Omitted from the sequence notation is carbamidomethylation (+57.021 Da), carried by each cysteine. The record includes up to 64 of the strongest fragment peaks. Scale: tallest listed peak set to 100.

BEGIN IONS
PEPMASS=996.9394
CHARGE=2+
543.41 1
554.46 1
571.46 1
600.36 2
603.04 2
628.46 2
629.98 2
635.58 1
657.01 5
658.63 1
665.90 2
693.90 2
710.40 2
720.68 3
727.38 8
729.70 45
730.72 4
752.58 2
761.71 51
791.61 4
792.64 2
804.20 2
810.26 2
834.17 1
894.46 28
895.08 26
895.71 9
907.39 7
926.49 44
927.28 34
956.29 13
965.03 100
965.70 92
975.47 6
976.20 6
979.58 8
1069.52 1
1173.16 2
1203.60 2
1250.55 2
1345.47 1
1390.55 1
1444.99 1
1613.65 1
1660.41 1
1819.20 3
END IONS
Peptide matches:
- [Delta:H(2)C(2)]-DSQDAGGFGPEDRLM[Oxidation]AER [highly likely]
Mods: an acetaldehyde adduct on the N-terminus and oxidation on M15
Calculated mass: 1991.8643 Da
Neutral mass: 1991.864 Da
Order not fixed by the main ion series: S2-D4, A5-D12, R13-R18
Peak labels:
- 791.61: y6
- 761.71: y14²⁺
- 926.49: y17²⁺
- 752.58: y14-H2O²⁺
- 727.38: b14-H2O²⁺
- 792.64: y6 iso1

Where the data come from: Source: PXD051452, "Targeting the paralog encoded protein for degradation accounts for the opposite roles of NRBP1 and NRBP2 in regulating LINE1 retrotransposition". organism=Homo sapiens. Conditions of this sample: strain: MCF-7; material: cells; extract: immunoprecipitate, in-gel trypsin digest. Enzyme: trypsin. Low-resolution MS/MS; allow 0.5 m/z on fragment masses.